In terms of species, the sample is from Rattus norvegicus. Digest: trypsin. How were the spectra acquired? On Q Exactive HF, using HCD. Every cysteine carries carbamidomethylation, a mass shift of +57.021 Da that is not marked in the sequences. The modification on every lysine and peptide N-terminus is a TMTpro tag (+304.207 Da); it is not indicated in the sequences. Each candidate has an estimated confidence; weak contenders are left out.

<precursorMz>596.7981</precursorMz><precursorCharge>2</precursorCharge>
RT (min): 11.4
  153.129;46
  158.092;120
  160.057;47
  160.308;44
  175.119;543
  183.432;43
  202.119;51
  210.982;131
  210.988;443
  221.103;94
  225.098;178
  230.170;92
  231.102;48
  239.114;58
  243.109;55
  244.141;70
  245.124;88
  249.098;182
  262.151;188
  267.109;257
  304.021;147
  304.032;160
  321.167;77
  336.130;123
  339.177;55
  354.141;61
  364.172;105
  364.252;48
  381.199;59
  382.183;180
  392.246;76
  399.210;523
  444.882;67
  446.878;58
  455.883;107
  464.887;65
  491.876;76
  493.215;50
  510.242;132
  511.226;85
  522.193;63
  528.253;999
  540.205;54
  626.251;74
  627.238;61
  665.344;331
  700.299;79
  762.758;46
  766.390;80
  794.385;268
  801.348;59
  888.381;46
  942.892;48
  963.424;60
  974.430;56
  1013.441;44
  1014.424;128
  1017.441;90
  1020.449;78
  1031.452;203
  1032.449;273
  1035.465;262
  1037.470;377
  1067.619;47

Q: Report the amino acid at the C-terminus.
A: Arginine, symbol R.

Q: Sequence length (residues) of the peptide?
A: Number of residues: 8.

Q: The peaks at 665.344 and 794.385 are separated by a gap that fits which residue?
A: Gap of 129.041 observed, consistent with residue mass 129.043 for glutamate (E).

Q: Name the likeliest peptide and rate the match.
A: STGDEHSR, 99%

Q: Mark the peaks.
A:
m/z 528.253: y4
m/z 175.119: y1
m/z 399.210: y3
m/z 665.344: b4
m/z 794.385: b5
m/z 267.109: int. EH
m/z 262.151: y2
m/z 249.098: int. EH-H2O
m/z 382.183: y3-NH3
m/z 225.098: int. HS
m/z 510.242: y4-H2O
m/z 336.130: int. EHS-H2O
m/z 158.092: y1-NH3
m/z 245.124: y2-NH3
m/z 511.226: y4-NH3
m/z 766.390: a5
m/z 700.299: y6
m/z 392.246: b1
m/z 626.251: y5-NH3
m/z 244.141: y2-H2O
m/z 354.141: int. EHS
m/z 381.199: y3-H2O
m/z 801.348: y7
m/z 239.114: int. EH-CO
m/z 364.252: a1

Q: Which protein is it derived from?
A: Liver carboxylesterase B-1 (Q63010), residues 179 to 186 (shared; other genes: 8).

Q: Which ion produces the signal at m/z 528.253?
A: The ion observed at m/z 528.253 is y4. It represents the last 4 residues (EHSR), charge 1+.

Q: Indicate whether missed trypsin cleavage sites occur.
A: No missed cleavages.